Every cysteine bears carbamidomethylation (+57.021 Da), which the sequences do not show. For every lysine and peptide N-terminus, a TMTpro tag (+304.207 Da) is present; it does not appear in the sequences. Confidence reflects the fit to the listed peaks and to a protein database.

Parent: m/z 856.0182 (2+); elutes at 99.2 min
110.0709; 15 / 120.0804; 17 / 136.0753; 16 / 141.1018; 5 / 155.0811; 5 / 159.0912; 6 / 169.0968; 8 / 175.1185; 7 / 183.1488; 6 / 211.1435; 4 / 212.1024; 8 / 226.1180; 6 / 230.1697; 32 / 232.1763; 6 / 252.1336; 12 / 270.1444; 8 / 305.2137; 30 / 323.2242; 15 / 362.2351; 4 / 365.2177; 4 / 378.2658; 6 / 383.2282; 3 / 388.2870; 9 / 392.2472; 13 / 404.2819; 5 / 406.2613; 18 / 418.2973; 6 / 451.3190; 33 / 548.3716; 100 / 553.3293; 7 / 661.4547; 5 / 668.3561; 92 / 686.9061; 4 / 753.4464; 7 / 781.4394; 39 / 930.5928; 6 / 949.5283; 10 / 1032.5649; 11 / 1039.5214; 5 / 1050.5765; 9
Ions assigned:
451.3190 → y1 +K
548.3716 → y2 +P
661.4547 → y3 +I
930.5928 → y6 +PAT
406.2613 → b1 +T
553.3293 → b2 +F
668.3561 → b3 +D
781.4394 → b4 +L
949.5283 → b6 +PA
1050.5765 → b7 +T
1032.5649 → b7-18
378.2658 → a1
753.4464 → a4
141.1018 → int(PA-28)
169.0968 → int(PA)
183.1488 → int(LP-28)
211.1435 → int(LP)
252.1336 → int(PAT-18)
270.1444 → int(PAT)
383.2282 → int(LPAT)
120.0804 → immonium F
305.2137 → whole tag
Peptide: TFDLPATIPK (0.99)
Calculated monoisotopic mass: 1710.0213 Da; Error: +0.3 ppm; Matched intensity: 73%; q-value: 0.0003; From protein: Intercellular adhesion molecule 1 (Icam1, P13597); Observed mass: 1710.022 Da

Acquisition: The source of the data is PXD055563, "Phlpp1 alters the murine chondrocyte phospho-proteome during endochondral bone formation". The sample was prepared from Mus musculus. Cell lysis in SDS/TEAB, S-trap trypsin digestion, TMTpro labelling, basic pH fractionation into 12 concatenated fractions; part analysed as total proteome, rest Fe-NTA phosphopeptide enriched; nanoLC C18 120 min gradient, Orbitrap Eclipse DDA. Recorded for this sample: material: chondrocytes; extract: total protein (unenriched); fraction: 01. Enzymatic digestion was performed using trypsin.